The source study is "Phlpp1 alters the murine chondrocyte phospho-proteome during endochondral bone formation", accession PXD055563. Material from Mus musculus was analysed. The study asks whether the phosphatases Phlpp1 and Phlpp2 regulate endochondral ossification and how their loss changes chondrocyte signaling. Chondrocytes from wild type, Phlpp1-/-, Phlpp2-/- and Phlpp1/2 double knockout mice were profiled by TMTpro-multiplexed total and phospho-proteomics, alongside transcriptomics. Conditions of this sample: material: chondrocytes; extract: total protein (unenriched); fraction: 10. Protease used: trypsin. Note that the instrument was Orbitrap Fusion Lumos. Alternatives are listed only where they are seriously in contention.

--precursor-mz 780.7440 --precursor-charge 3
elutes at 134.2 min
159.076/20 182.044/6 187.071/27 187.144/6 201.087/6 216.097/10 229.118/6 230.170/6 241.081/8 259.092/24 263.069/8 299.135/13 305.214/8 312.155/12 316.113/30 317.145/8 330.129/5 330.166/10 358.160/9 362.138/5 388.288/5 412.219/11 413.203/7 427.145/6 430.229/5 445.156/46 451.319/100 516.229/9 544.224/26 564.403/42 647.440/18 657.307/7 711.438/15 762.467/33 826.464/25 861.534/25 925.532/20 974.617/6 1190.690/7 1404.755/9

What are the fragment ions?
451.319 y_1, 445.156 b_4, 564.403 y_2, 762.467 y_4-CH4SO, 316.113 b_3, 187.071 b_2, 544.224 b_5, 861.534 y_5-CH4SO, 826.464 y_4, 259.092 internal-EE, 925.532 y_5, 159.076 a_2, 647.440 y_3-CH4SO, 711.438 y_3, 299.135 internal-SQT-H2O, 312.155 internal-TID-H2O, 216.097 internal-SQ, 330.166 internal-TID, 358.160 internal-EEV, 516.229 a_5, 263.069 internal-DM(ox), 241.081 internal-EE-H2O, 305.214 tag ion, 317.145 internal-SQT, 1190.690 y_8-CH4SO, 657.307 b_6, 229.118 internal-EV, 427.145 b_4-H2O, 201.087 internal-AE, 974.617 y_6-CH4SO, 362.138 internal-VDM(ox), 430.229 internal-ISQT, 330.129 internal-AEE

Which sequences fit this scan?
DAEEVISQTIDTIVDM(ox)IK(tmtpro) (very strong)

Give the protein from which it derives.
Collagen alpha-1(VI) chain (Col6a1, Q04857), residues 222 to 239.

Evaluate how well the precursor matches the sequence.
Theoretical m/z 780.7440; mass error 0.0 ppm.

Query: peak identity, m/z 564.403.
What appears at m/z 564.403 is y_2, namely the last 2 residues (IK), charge 1+.

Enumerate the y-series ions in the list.
y1, y2, y3, y4 and y5.